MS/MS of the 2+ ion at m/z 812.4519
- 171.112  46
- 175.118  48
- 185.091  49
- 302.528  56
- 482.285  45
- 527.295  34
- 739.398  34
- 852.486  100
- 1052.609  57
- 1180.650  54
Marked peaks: {"171.112": "b2", "175.118": "y1", "482.285": "y4", "739.398": "y6", "852.486": "y7", "1052.609": "y9", "1180.650": "y10"}
Likeliest peptide: GITTAQTVLAWHVAR (almost certain, 99%)
PTMs: none; Backbone bonds with an ion: 7 of 14; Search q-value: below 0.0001; From protein: Aldo/keto reductase (PWF71_07550, A0AAJ5VE29); Measured neutral mass: 1622.889 Da; Order not fixed by the main ion series: G1-I2, T3-A5, T7-V8, A10-W11, H12-A14

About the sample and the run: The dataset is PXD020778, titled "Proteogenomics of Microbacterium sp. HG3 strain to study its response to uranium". Biological source: Microbacterium sp. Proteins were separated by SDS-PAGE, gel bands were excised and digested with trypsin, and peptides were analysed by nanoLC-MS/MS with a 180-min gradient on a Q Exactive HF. Experimental condition: strain: HG3. The enzyme used for digestion was trypsin. The peptides were measured on Q Exactive HF.